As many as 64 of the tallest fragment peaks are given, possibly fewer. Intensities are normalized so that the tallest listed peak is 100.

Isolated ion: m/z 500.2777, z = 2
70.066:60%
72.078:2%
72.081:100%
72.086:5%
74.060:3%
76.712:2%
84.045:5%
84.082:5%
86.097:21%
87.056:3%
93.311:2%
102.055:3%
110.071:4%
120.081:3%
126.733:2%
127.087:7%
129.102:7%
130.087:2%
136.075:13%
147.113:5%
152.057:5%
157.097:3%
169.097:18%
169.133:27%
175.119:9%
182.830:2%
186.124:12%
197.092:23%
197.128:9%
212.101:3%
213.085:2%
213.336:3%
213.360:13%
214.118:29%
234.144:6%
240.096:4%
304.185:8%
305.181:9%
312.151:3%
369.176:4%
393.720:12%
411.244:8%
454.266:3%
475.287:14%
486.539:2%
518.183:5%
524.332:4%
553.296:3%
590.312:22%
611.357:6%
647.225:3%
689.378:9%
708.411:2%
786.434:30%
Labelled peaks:
| m/z | ion |
|---|---|
| 147.11 | y1 |
| 234.14 | y2 |
| 305.18 | y3 |
| 475.29 | y5 |
| 590.31 | y6 |
| 689.38 | y7 |
| 786.43 | y8 |
| 393.72 | y8(2+) |
| 214.12 | b2 |
| 129.10 | y1-H2O |
| 130.09 | y1-NH3 |
| 197.09 | b2-NH3 |
| 186.12 | a2 |
| 169.13 | PV-CO internal |
| 197.13 | PV internal |
| 212.10 | NP internal |
| 369.18 | PVDG internal |
| 553.30 | PVDGLA internal |
| 70.07 | Imm-P |
| 72.08 | Imm-V |
| 84.08 | Imm-K-NH3 |
| 86.10 | Imm-L/I |
| 87.06 | Imm-N |
Best match: VNPVDGLASK
Assignment confidence: near certain
Monoisotopic mass: 998.5397 Da | Precursor error: +1.2 ppm | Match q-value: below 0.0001 | Species: Callithrix jacchus | Measured neutral mass: 998.541 Da | Order not shown by the fragments: V1-N2, G6-L7

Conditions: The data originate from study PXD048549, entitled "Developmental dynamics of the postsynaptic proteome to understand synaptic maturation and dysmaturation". Organisms in this study: Callithrix jacchus and Mus musculus. The sample: health: normal; time: adult; extract: postsynaptic density fraction. Cleaved with trypsin. How were the spectra acquired? On Q Exactive HF-X, using HCD.